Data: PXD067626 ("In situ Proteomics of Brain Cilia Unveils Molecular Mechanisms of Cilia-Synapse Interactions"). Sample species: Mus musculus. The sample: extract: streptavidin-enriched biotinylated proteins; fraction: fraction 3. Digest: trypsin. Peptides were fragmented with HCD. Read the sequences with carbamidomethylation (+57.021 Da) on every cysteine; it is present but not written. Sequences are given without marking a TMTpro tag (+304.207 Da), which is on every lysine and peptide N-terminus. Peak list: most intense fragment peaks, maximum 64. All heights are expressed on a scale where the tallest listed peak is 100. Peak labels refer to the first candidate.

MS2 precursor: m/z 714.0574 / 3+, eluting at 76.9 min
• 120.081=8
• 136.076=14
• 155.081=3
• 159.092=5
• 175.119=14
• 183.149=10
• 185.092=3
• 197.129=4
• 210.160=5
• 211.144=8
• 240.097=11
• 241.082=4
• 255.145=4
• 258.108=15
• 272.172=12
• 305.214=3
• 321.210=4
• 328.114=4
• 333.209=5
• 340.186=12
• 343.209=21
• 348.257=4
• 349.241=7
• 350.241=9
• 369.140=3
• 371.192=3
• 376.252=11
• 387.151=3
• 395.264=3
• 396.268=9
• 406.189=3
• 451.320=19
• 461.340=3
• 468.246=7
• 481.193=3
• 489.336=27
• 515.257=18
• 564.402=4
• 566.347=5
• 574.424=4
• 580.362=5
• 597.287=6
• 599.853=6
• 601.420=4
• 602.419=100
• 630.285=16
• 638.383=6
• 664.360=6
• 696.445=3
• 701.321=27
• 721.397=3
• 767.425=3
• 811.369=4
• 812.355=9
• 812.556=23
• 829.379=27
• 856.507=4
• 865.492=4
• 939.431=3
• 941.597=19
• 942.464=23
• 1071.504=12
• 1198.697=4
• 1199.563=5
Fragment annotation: {"175.12": "y1", "183.15": "internal-LP-CO", "211.14": "internal-LP", "240.10": "internal-EQ-H2O", "255.15": "y2-NH3", "258.11": "internal-EQ", "272.17": "y2", "305.21": "cleaved tag", "340.19": "internal-PLE", "343.21": "y3", "348.26": "a1", "369.14": "internal-EQE-H2O", "371.19": "internal-LEQ", "376.25": "b1", "387.15": "internal-EQE", "406.19": "y8-H2O 2+", "461.34": "a2", "468.25": "internal-PLEQ", "489.34": "b2", "515.26": "y5", "574.42": "a3", "597.29": "internal-PLEQE", "602.42": "b3", "630.29": "y6", "701.32": "y7", "811.37": "y8-H2O", "812.36": "y8-NH3", "812.56": "b5", "829.38": "y8", "941.60": "b6", "942.46": "y9", "1071.50": "y10", "1198.70": "b8", "1199.56": "y11"}
Peptide: ALLPLEQELQADGDAPR - very strong
Modifications: only the fixed ones
Chemical formula: C87[13C]7H155N23[15N]2O31
Share of listed intensity explained: 74%
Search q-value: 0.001
From protein: Peroxisome biogenesis factor 10 (Pex10, B1AUE5)
Species: Mus musculus
Order taken from the database: P4-L5, G13-D14